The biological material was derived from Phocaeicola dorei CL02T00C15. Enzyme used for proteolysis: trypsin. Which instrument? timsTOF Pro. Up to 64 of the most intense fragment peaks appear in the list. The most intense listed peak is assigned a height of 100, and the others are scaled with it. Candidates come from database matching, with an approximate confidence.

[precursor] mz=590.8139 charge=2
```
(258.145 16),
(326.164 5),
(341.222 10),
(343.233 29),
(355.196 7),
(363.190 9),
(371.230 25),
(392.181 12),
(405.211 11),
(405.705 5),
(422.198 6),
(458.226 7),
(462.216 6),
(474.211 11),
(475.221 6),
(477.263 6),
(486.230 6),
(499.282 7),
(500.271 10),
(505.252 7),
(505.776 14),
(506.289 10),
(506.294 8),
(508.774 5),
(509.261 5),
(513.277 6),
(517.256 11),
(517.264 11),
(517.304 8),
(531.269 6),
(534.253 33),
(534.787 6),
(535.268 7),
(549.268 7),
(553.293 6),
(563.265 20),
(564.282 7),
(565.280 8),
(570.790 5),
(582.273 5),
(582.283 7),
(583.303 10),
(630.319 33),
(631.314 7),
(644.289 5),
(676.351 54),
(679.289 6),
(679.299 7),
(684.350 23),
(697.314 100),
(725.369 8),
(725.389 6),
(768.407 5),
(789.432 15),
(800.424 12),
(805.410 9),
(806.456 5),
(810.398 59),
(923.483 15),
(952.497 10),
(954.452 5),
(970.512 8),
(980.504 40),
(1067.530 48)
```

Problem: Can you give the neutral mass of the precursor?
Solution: The calculation (m/z − 1.00728) × 2 returns 1179.613 Da.

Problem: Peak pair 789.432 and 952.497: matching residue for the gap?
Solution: They sit 163.065 apart, and that matches tyrosine (Y) (residue mass 163.063).

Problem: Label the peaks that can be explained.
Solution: 258.145 y2-H2O, 392.181 b3, 462.216 y4, 563.265 y5, 676.351 y6, 789.432 y7, 952.497 y8, 1067.530 y9

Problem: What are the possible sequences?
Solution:
1. IDYIITEGEK, 90%

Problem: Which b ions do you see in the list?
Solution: b3.